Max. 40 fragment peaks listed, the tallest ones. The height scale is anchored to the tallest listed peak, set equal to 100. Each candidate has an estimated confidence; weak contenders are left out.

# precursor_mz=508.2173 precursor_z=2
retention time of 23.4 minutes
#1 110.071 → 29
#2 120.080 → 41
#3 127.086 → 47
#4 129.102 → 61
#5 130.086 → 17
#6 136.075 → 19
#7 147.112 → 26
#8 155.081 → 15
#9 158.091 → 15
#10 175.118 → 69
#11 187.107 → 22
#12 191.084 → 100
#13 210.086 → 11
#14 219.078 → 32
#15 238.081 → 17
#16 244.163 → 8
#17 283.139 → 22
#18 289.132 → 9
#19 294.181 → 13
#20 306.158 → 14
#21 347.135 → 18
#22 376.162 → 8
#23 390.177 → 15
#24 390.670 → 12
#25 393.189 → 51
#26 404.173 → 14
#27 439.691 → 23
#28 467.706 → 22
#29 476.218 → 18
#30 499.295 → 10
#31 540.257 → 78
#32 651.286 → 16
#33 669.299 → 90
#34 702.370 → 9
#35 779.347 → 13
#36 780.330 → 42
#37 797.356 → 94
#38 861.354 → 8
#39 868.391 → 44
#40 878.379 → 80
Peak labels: a2 = 191.08, y6 = 797.36, y5 = 669.30, y4 = 540.26, y1 = 175.12, y3 = 393.19, y7 = 868.39, y6-NH3 = 780.33, imm. F = 120.08, b2 = 219.08, b3-CH4SO = 283.14, b3 = 347.14, precursor-CH4SO(2+) = 476.22, y5-H2O = 651.29, y6-H2O(2+) = 390.18, b2-CH4SO = 155.08, y1-NH3 = 158.09, y2 = 306.16, y6-H2O = 779.35, y6-NH3(2+) = 390.67, y2-NH3 = 289.13, y3-NH3 = 376.16
Putative peptide: M[Oxidation]AQEFSMR
Probability: 0.99
Other contenders: none close
Modified residues: oxidation on M1; Precursor mass error: -6.1 ppm; Bond coverage: 7 of 7

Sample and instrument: The protease here was trypsin. Tandem mass spectra were obtained on Orbitrap Exploris 480 by means of HCD fragmentation.